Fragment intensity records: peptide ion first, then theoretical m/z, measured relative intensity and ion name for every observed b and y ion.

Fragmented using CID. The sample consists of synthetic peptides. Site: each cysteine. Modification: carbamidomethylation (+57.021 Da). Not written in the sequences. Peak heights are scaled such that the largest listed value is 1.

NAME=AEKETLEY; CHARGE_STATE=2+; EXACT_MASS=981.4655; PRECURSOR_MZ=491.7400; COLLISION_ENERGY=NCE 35
182.081  0.53 = y1
201.087  0.11 = b2
311.124  0.10 = y2
329.182  0.03 = b3
336.682  0.01 = b6 2+
391.700  0.04 = y6 2+
401.203  0.17 = b7 2+
424.208  0.06 = y3
456.221  0.01 = y7 2+
458.225  0.03 = b4
525.255  0.02 = y4
559.272  0.08 = b5
654.298  0.10 = y5
672.356  0.33 = b6
782.393  0.32 = y6
801.399  1.00 = b7
911.436  0.01 = y7
//

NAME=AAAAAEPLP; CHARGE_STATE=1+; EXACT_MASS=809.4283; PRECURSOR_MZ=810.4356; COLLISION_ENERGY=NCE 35
326.207  0.07 = y3
356.193  0.02 = b5
455.250  0.03 = y4
485.235  0.33 = b6
526.287  0.02 = y5
582.288  0.05 = b7
597.324  0.02 = y6
668.361  0.04 = y7
695.372  1.00 = b8
//

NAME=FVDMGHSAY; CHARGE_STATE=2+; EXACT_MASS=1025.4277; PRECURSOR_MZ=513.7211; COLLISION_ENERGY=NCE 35
182.081  0.62 = y1
239.108  0.06 = y4 2+
247.144  0.24 = b2
253.118  0.02 = y2
333.139  0.30 = y6 2+
344.150  0.02 = b6 2+
362.171  0.13 = b3
387.666  0.01 = b7 2+
390.653  0.04 = y7 2+
423.184  0.49 = b8 2+
440.187  0.03 = y8 2+
477.209  0.05 = y4
493.212  0.06 = b4
534.231  0.11 = y5
665.271  0.12 = y6
687.292  0.03 = b6
774.324  0.03 = b7
780.298  1.00 = y7
845.361  0.47 = b8
879.367  0.03 = y8
//

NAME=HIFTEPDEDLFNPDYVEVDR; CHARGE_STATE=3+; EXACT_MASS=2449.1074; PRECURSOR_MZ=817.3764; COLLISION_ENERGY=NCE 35
290.146  0.03 = y2
389.214  0.05 = y3
485.219  0.03 = b8 2+
496.738  0.38 = y8 2+
518.257  0.20 = y4
542.733  0.05 = b9 2+
553.759  0.16 = y9 2+
599.275  0.27 = b10 2+
617.325  0.16 = y5
627.293  0.12 = y10 2+
628.309  0.19 = b5
672.809  0.56 = b11 2+
683.836  0.03 = y11 2+
725.362  0.02 = b6
729.830  0.65 = b12 2+
741.349  0.04 = y12 2+
778.357  0.06 = b13 2+
780.389  0.14 = y6
805.870  0.08 = y13 2+
835.870  0.02 = b14 2+
840.389  0.03 = b7
895.416  0.07 = y7
911.910  0.09 = y15 2+
917.402  0.19 = b15 2+
966.936  0.29 = b16 2+
969.431  0.05 = b8
976.431  0.01 = y16 2+
992.468  1.00 = y8
1031.457  0.12 = b17 2+
1080.992  0.16 = b18 2+
1084.458  0.18 = b9
1100.490  0.02 = y18 2+
1106.511  0.41 = y9
1138.505  0.04 = b19 2+
1197.542  0.33 = b10
1253.580  0.14 = y10
1344.611  0.14 = b11
1458.654  0.13 = b12
//

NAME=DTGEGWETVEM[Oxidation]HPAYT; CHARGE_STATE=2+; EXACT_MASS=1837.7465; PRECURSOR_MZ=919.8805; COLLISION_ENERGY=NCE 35
283.129  0.01 = y2
354.166  0.02 = y3
403.146  0.06 = b4
451.219  0.09 = y4
460.167  0.04 = b5
482.216  0.01 = y8 2+
532.740  0.02 = y9 2+
588.278  0.06 = y5
597.261  0.01 = y10 2+
646.247  0.20 = b6
690.300  0.06 = y11 2+
694.775  0.02 = b12 2+
718.811  0.06 = y12 2+
735.313  0.20 = y6
743.301  0.08 = b13 2+
775.289  0.26 = b7
778.820  0.14 = b14 2+
783.332  0.12 = y13 2+
811.843  0.70 = y14 2+
860.351  1.00 = b15 2+
862.367  0.14 = y15 2+
864.356  0.93 = y7
876.337  0.22 = b8
963.424  0.30 = y8
975.405  0.34 = b9
1064.472  0.69 = y9
1104.448  0.09 = b10
1193.514  0.51 = y10
1251.483  0.05 = b11
1379.594  0.15 = y11
1388.542  0.10 = b12
1436.615  0.20 = y12
1556.632  0.04 = b14
1622.679  0.20 = y14
//

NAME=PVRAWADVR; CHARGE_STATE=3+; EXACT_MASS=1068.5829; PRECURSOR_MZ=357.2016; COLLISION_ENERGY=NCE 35
175.119  0.04 = y1
197.128  0.03 = b2
274.187  1.00 = y2
305.677  0.17 = b5 2+
341.195  0.09 = b6 2+
389.214  0.10 = y3
398.709  0.89 = b7 2+
424.267  0.02 = b4
437.238  0.12 = y7 2+
460.251  0.07 = y4
486.772  0.25 = y8 2+
610.346  0.03 = b5
681.383  0.01 = b6
//

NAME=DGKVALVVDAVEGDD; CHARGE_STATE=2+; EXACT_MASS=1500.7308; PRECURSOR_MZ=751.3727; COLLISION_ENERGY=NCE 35
249.072  0.03 = y2
306.093  0.04 = y3
391.742  0.01 = b8 2+
400.219  0.09 = b4
435.136  0.26 = y4
449.256  0.02 = b9 2+
471.256  0.16 = b5
484.774  0.04 = b10 2+
534.204  0.19 = y5
584.340  0.50 = b6
598.830  0.07 = b12 2+
605.241  0.12 = y6
627.340  0.20 = b13 2+
665.348  0.16 = y13 2+
683.409  1.00 = b7
684.854  0.91 = b14 2+
693.859  0.15 = y14 2+
720.268  0.80 = y7
782.477  0.79 = b8
819.337  0.78 = y8
897.504  0.15 = b9
918.405  0.39 = y9
968.541  0.20 = b10
1031.489  0.19 = y10
1067.609  0.55 = b11
1102.526  0.09 = y11
1196.652  0.23 = b12
1201.595  0.04 = y12
1253.674  0.06 = b13
//

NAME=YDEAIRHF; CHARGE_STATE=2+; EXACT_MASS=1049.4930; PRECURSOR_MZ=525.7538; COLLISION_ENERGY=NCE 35
166.086  0.08 = y1
279.098  0.60 = b2
303.145  0.21 = y2
322.187  0.05 = y5 2+
386.709  1.00 = y6 2+
408.140  0.23 = b3
443.214  0.99 = b7 2+
444.222  0.49 = y7 2+
459.246  0.80 = y3
479.177  0.38 = b4
572.330  0.64 = y4
592.261  0.07 = b5
643.367  0.73 = y5
748.362  0.42 = b6
772.410  0.70 = y6
885.421  0.24 = b7
887.437  0.17 = y7
//

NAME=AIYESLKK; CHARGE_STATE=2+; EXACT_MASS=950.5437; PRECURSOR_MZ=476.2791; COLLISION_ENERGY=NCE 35
147.113  0.04 = y1
185.128  0.14 = b2
275.208  0.05 = y2
302.687  0.04 = y5 2+
348.192  0.04 = b3
384.219  0.56 = y6 2+
388.292  0.03 = y3
403.226  0.02 = b7 2+
440.761  0.13 = y7 2+
564.266  0.04 = b5
604.366  0.17 = y5
677.350  0.06 = b6
767.430  1.00 = y6
805.445  0.03 = b7
//